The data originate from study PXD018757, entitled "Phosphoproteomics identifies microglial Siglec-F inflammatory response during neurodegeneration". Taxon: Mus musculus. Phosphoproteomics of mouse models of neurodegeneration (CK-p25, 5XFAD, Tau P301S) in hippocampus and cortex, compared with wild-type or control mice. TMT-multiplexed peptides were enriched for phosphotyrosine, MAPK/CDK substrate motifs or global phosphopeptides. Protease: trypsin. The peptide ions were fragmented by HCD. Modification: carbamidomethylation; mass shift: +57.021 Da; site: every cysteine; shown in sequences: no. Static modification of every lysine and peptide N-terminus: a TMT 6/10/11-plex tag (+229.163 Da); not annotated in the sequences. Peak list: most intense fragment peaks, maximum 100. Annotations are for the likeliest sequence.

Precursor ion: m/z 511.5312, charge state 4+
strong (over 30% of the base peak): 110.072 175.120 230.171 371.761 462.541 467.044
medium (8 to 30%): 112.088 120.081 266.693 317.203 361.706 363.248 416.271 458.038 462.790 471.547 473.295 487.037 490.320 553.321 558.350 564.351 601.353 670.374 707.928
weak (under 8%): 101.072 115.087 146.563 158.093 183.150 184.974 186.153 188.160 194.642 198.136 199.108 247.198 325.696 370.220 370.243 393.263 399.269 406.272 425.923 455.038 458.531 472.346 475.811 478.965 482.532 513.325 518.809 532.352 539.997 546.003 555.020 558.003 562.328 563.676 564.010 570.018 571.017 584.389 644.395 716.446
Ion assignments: 101.072 = immonium Q, 112.088 = immonium R-NH3, 158.093 = y1-NH3, 175.120 = y1, 230.171 = cleaved tag, 266.693 = y2 2+, 317.203 = b1, 363.248 = y4-NH3 2+, 371.761 = y4 2+, 406.272 = y5-H3PO4 2+, 416.271 = b2, 425.923 = y8 3+, 473.295 = b3, 487.037 = precursor-H3PO4 4+, 518.809 = b8-H3PO4 2+, 601.353 = b4, 670.374 = b5-H3PO4
Top hit: SVGQS(+79.97)PLRS(+79.97)PLKR, confident, 99%
Mods: phosphorylation on S5 and phosphorylation on S9
Monoisotopic mass: 2042.0845 Da
Mass error: +5.5 ppm
Matched intensity: 40%
Backbone bonds with an ion: 8 of 12
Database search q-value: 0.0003
From protein: Bridge-like lipid transfer protein family member 1 (Bltp1, A2AAE1)
Residues: 1297-1309
Precursor neutral mass: 2042.096 Da
Residues the ladder does not order: P6-S9, P10-L11